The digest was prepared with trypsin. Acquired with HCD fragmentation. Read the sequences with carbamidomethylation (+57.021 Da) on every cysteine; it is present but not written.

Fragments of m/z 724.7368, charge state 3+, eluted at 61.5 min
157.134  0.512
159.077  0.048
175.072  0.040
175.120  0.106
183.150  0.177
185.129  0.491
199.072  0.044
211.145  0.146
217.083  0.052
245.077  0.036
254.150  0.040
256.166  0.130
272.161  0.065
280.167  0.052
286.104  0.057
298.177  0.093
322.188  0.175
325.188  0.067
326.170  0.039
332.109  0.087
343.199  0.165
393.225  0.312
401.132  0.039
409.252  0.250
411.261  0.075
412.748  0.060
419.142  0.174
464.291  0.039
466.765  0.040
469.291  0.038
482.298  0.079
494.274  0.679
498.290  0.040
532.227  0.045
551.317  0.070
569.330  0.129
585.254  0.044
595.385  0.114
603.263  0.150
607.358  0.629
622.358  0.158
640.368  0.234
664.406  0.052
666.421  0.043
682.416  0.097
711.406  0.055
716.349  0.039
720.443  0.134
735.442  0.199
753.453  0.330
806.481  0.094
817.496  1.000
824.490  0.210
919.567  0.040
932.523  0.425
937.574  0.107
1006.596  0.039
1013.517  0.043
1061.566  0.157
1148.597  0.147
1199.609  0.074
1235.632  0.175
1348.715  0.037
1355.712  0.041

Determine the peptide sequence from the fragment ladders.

Precursor m/z 724.7368, charge 3+, neutral mass 2171.189 Da.

Reading from the C-terminal end, the y series starts at water plus a proton (19.018):
y1 175.120: +156.102 = R
y2 322.188: +147.068 = F
y3 393.225: +71.037 = A
y4 494.274: +101.049 = T
y5 607.358: +113.084 = L/I
y6 720.443: +113.085 = L/I
y7 817.496: +97.053 = P
y8 932.523: +115.027 = D
y9 1061.566: +129.043 = E
y10 1148.597: +87.031 = S
y11 1235.632: +87.035 = S
y12 1348.715: +113.083 = L/I
End of the y ladder to MH+: 823.48 = unidentified residues

b series, N-terminal residue first, counted from a proton (1.007):
b2 185.129: +184.122 = a mass that would fit A + L/I
b3 256.166: +71.037 = A
b4 343.199: +87.033 = S
b 640.368: +297.169 = unidentified residues
b 753.453: +113.085 = L/I
b 824.490: +71.037 = A
b 937.574: +113.084 = L/I
b 1355.712: +418.138 = unidentified residues

Reading, N- to C-terminus: <gap 184.122>AS<gap 297.169>LALSSEDPLLTAFR (unresolved stretches are given as masses). L stands for leucine or isoleucine, which have the same mass.

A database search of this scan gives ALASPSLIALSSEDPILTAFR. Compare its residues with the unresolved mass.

- AL: calculated 184.121, observed 184.122
- PSL: calculated 297.169, observed 297.169
Calculated mass 2171.184 Da; observed 2171.189 Da.

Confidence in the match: very high, 99%
Peak labels: y7 (817.496); y4 (494.274); y5 (607.358); a2 (157.134); b2 (185.129); y8 (932.523); b8 (753.453); y3 (393.225); y7²⁺ (409.252); b7 (640.368); b9 (824.490); b8-H2O (735.442); int. PI-CO (183.150); y2 (322.188); y11 (1235.632); int. SSED (419.142); b4 (343.199); b7-H2O (622.358); y9 (1061.566); y10 (1148.597); int. PI (211.145); y6 (720.443); b3 (256.166); int. PSLIAL (595.385); b10 (937.574); y1 (175.120); b9-H2O (806.481); int. PSL (298.177); int. SED (332.109); int. PSLIA (482.298); int. PSLI (411.261); b4-H2O (325.188); int. LAS (272.161); int. PSL-H2O (280.167); int. SE (217.083); int. AS (159.077); int. SE-H2O (199.072); b14 (1355.712); y8²⁺ (466.765); b10-H2O (919.567); int. SS (175.072); int. LAS-H2O (254.150); b11-H2O (1006.596); int. DPI (326.170); y12 (1348.715); int. ED (245.077)